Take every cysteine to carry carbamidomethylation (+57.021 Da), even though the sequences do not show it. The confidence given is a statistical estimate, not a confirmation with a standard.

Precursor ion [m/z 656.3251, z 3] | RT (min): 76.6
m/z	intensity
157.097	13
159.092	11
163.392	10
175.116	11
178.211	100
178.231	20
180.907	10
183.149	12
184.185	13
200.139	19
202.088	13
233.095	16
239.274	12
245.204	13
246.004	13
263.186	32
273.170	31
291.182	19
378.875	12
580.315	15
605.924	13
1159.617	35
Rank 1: TMAWGNFPAEK[GG]GQLFR
Match confidence: 60%
Measured neutral mass: 1965.953 Da
Ion assignments: 175.116 is y1, 1159.617 is y9, 580.315 is y9 2+, 233.095 is b2, 159.092 is imm W

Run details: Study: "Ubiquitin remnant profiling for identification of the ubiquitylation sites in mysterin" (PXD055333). This one is from Homo sapiens. Sample details: strain: HEK293T; material: cells; genotype: mysterin RING finger mutant (H4014N) overexpression; extract: K-ε-GG ubiquitin remnant peptide enrichment. Proteolysis was carried out with trypsin. MS/MS on Orbitrap Fusion Lumos, fragmentation by HCD.